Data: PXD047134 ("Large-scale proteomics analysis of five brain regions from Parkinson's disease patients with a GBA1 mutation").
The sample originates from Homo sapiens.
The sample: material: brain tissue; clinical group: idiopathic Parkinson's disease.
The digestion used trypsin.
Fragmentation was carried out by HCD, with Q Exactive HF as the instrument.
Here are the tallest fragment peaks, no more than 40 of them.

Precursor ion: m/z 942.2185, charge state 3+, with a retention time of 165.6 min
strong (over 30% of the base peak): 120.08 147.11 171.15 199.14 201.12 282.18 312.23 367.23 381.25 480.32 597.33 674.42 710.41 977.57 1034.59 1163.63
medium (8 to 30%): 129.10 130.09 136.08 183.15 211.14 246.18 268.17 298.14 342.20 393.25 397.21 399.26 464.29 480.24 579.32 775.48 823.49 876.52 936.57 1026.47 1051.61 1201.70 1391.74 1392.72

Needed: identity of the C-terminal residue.
K, that is, lysine.

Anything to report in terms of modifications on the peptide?
No reportable modification.

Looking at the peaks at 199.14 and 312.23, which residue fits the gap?
gap=113.09; residue=leucine or isoleucine (L/I); residue mass=113.08

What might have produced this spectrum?
1) VVLSVPAEVTVILLDIEGTTTPIAFVK, probability 99%

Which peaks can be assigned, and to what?
y(1) 147.11, y(2) 246.18, y(3) 393.25, y(4) 464.29, y(6) 674.42, y(7) 775.48, y(8) 876.52, y(9) 977.57, y(10) 1034.59, y(11) 1163.63, y(13) 1391.74, b(2) 199.14, b(3) 312.23, b(4) 399.26, y(1)-H2O 129.10, y(1)-NH3 130.09, b(4)-H2O 381.25, b(5)-H2O 480.32, a(2) 171.15, internal PI-CO 183.15, internal LS 201.12, internal PI 211.14, internal VPA 268.17, internal PIA 282.18, internal PAE 298.14, internal LLD 342.20, internal VPAE 397.21, internal PAEVTV 597.33, Imm-F 120.08

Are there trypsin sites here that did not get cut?
Missed sites: 0.

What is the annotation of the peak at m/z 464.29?
m/z 464.29 = y(4); the last 4 residues (AFVK), charge 1+.